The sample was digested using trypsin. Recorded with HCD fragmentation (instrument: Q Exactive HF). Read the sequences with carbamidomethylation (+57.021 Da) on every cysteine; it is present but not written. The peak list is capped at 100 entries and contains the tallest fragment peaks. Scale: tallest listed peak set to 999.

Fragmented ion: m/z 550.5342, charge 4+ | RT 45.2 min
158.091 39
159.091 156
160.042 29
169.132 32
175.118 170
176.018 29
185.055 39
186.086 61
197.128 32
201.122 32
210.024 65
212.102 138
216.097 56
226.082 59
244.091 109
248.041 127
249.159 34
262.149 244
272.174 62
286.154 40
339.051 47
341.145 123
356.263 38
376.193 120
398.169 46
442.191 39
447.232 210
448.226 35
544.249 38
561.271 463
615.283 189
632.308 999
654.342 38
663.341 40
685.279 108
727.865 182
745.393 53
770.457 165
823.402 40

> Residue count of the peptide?
Residue count: 19.

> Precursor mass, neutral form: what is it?
It is 2198.108 Da, since (m/z − 1.00728) × 4 gives that value.

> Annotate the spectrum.
ion	m/z
y1	175.12
y2	262.15
y3	376.19
y4	447.23
y5	561.27
y6	632.31
y7	745.39
b3	356.26
b6	770.46
b11(2+)	663.34
b12(2+)	727.87
y1-NH3	158.09
y5-NH3	544.25
y6-NH3	615.28
b11-H2O(2+)	654.34
internal AN	186.09
internal PN	212.10
internal TN	216.10
internal NE-H2O	226.08
internal NE	244.09
internal VW	286.15
internal PNE	341.15
internal PNET	442.19
internal PNETNE	685.28
imm(W)	159.09

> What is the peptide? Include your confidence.
KKVWLDPNETNEIANANSR (very strong)